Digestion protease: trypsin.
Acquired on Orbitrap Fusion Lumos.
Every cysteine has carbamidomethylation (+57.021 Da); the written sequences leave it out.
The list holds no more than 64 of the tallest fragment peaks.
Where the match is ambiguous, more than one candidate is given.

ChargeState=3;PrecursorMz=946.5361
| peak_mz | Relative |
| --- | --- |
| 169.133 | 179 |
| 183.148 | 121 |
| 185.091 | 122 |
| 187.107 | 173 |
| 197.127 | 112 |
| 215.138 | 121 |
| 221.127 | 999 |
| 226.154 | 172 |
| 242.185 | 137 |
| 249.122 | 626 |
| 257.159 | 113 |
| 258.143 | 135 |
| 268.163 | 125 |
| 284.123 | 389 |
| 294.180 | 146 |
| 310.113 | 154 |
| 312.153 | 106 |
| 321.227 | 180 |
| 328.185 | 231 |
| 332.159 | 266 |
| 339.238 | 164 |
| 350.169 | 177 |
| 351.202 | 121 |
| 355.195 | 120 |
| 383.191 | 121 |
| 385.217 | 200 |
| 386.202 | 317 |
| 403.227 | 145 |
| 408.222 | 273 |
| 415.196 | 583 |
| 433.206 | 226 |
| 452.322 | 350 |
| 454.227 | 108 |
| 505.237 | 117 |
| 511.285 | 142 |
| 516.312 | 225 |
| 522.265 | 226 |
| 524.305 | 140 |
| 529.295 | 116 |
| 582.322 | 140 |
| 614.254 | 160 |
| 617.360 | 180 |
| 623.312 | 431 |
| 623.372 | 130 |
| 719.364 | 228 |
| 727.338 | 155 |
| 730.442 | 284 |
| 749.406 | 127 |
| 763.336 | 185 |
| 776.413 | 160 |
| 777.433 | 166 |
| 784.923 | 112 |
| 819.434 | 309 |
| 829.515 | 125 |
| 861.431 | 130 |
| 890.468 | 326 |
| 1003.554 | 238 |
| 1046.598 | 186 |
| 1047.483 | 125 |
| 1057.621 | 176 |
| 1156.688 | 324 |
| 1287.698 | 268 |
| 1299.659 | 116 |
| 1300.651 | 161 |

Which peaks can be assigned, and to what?
403.227 (y3) | 516.312 (y4) | 617.360 (y5) | 730.442 (y6) | 829.515 (y7) | 1057.621 (y9) | 1156.688 (y10) | 226.154 (b2) | 339.238 (b3) | 452.322 (b4) | 749.406 (b13(2+)) | 784.923 (b14(2+)) | 257.159 (y2-H2O) | 258.143 (y2-NH3) | 385.217 (y3-H2O) | 386.202 (y3-NH3) | 321.227 (b3-H2O) | 776.413 (b14-NH3(2+)) | 312.153 (PVD internal) | 328.185 (IVD internal)

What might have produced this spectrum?
KPIIKPVDNQYSNAIVDLVLTIQQK, almost certain

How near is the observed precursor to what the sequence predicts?
Calculated m/z 946.5427 implies an error of -7.0 ppm.

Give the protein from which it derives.
GCN5-related N-acetyltransferase (Fjoh_4033, A5FCN2), residues 2 to 26.

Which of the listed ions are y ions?
y3, y4, y5, y6, y7, y9 and y10.

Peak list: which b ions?
b2, b3, b4, b13 and b14.